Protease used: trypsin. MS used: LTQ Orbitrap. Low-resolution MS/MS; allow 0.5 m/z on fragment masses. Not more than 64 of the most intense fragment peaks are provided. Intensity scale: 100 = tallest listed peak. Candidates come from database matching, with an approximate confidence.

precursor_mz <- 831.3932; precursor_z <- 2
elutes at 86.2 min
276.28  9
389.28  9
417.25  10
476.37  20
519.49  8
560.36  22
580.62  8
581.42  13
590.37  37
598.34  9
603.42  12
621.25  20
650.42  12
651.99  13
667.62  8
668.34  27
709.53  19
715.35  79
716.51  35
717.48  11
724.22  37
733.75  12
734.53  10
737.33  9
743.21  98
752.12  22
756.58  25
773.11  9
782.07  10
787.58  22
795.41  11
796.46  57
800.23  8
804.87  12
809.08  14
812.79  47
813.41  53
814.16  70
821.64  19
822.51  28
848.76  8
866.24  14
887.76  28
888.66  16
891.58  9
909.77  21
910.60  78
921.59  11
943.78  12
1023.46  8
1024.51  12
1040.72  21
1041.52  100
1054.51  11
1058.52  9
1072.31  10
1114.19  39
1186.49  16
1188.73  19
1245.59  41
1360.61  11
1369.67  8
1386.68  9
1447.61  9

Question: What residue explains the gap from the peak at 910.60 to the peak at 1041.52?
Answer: A residue mass of 131.04, that of methionine (M), matches the observed gap of 130.92.

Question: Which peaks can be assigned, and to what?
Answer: b4 at 417.25, b6 at 621.25, y6 at 709.53, y13-H2O++ at 715.35, y13++ at 724.22, y14++ at 782.07, y7 at 796.46, precursor-H2O++ at 822.51, b8 at 866.24, y8 at 910.60, y9-NH3 at 1024.51, y9 at 1041.52, y10 at 1188.73, y11 at 1245.59, y12 at 1360.61, y13 at 1447.61

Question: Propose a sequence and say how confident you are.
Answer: {"VDSDGFMNSLNSIEK[+6.0201]": "almost certain, 99%"}

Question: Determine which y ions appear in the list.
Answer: y6, y7, y8, y9, y10, y11, y12, y13 and y14.

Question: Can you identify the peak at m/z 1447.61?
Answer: Peak m/z 1447.61 -> y13: the last 13 residues (SDGFMNSLNSIEK), charge 1+.

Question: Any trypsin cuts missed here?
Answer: Missed cleavages: none.

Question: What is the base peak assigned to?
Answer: m/z 1041.52 is assigned as y9, that is, the last 9 residues (MNSLNSIEK), charge 1+.